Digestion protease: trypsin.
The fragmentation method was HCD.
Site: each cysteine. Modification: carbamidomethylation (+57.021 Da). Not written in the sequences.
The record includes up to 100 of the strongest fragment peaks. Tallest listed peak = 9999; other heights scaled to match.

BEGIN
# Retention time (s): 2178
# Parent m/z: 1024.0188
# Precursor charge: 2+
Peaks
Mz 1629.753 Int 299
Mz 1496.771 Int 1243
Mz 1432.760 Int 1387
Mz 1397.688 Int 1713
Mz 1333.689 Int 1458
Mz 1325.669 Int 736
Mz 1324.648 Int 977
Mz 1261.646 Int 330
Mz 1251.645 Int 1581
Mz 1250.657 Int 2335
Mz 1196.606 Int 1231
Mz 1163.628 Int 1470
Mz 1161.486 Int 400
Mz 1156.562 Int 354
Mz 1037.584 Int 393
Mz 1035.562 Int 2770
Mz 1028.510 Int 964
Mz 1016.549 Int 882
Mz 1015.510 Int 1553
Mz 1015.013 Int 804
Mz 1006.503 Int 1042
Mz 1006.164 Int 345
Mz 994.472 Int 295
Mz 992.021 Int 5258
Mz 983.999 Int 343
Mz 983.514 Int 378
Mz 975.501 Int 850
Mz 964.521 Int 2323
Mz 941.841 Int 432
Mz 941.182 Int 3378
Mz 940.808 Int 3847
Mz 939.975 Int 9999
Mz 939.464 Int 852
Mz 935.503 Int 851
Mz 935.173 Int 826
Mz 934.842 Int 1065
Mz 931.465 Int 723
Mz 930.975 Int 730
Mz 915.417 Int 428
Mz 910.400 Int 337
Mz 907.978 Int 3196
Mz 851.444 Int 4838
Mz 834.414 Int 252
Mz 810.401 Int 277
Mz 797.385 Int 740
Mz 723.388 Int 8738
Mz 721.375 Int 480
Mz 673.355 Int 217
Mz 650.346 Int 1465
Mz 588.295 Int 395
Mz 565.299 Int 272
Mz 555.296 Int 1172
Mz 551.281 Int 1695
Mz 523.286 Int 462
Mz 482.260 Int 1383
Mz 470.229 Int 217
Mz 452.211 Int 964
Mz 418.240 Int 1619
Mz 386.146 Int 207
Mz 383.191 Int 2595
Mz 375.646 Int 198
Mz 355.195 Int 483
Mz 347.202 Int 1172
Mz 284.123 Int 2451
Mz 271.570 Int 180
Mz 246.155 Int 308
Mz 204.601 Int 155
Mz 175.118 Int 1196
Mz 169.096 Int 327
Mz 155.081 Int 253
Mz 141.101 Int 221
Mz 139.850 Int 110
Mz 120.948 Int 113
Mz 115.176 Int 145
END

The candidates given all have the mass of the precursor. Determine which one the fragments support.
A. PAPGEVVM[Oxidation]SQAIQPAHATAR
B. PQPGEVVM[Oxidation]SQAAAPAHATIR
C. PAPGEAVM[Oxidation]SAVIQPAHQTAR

A: PAPGEVVM[Oxidation]SQAIQPAHATAR.

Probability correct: 99%
Annotation:
a2	141.101
int(PG)	155.081
b2	169.096
y1	175.118
y2	246.155
int(PGE)	284.123
y3	347.202
int(PGEV)	383.191
y4	418.240
b5	452.211
int(PGEVV)	482.260
a6	523.286
b6	551.281
y5	555.296
b7	650.346
y7	723.388
b8	797.385
y8-NH3	834.414
y8	851.444
y18-CH4SO++	907.978
y18-H2O++	930.975
y18-NH3++	931.465
y18++	939.975
y9	964.521
y19++	975.501
precursor-CH4SO++	992.021
b10-H2O	994.472
precursor-H2O++	1015.013
precursor-NH3++	1015.510
y10	1035.562
y11	1163.628
b12	1196.606
y12	1250.657
b13	1324.648
y13-CH4SO	1333.689
y13	1397.688
y14-CH4SO	1432.760
y14	1496.771